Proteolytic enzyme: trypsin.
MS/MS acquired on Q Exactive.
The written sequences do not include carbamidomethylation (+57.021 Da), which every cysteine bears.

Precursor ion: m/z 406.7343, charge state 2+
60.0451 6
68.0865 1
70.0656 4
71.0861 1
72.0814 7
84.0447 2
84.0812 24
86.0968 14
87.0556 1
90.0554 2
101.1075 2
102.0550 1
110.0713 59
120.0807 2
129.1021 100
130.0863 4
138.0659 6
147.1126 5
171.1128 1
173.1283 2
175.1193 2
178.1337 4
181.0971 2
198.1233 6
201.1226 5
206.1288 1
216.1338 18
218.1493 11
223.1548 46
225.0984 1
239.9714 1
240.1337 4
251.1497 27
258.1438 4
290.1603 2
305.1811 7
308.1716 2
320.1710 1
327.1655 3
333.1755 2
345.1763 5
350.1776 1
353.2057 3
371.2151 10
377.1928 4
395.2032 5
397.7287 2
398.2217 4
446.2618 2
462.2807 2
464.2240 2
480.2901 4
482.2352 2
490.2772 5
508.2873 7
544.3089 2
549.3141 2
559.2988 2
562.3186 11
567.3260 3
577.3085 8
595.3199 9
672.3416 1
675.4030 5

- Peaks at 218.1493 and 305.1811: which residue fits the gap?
  The residue mass of serine (S) is 87.0320, which matches the gap of 87.0318.

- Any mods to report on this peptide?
  No, nothing to report.

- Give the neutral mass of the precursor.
  811.454 Da = 2 × (m/z − 1.00728).

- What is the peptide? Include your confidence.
  1) HIGSLSKA: 0.99

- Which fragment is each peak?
  90.06 y1, 218.15 y2, 305.18 y3, 562.32 y6, 675.40 y7, 251.15 b2, 308.17 b3, 395.20 b4, 508.29 b5, 595.32 b6, 201.12 y2-17, 544.31 y6-18, 290.16 b3-18, 377.19 b4-18, 490.28 b5-18, 577.31 b6-18, 353.21 b7-18^2, 223.15 a2, 480.29 a5, 567.33 a6, 397.73 precursor-18^2, 398.22 precursor-17^2, 171.11 int(IG), 198.12 int(SK-18), 216.13 int(SK), 240.13 int(IGS-18), 258.14 int(IGS), 345.18 int(GSLS), 60.05 imm S, 84.08 imm K-17, 86.10 imm L/I, 101.11 imm K, 110.07 imm H

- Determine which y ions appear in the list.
  y1, y2, y3, y6 and y7.